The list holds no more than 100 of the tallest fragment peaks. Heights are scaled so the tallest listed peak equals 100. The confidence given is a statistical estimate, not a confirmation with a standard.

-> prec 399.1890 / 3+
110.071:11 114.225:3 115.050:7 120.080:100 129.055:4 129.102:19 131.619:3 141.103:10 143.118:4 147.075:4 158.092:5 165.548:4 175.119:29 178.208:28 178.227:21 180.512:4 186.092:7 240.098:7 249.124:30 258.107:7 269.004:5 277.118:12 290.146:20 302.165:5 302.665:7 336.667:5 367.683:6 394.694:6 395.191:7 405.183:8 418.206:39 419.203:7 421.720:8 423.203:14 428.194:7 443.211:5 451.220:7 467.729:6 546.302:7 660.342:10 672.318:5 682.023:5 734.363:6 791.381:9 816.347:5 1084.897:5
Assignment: FEQMK(gg)QDR 99%
Mods: a diglycine remnant of ubiquitin on K5
Formula: C49H78N16O17S
Theoretical neutral mass: 1194.5452 Da
Mass error: +0.0 ppm
Explained intensity: 51%
Cleavages seen: 6 of 7
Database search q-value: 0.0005
Neutral mass: 1194.545 Da
Identified fragments: 120.080 = imm F, 158.092 = y1-NH3, 175.119 = y1, 240.098 = int(EQ-H2O), 249.124 = a2, 258.107 = int(EQ), 277.118 = b2, 290.146 = y2, 418.206 = y3, 451.220 = y6-H2O++, 660.342 = y4, 791.381 = y5

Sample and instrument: In terms of species, the sample is from Homo sapiens. Sample details: strain: HEK293T; material: cells; genotype: mysterin wild type overexpression; extract: K-ε-GG ubiquitin remnant peptide enrichment. Digested with trypsin. MS/MS on Orbitrap Fusion Lumos, fragmentation by HCD.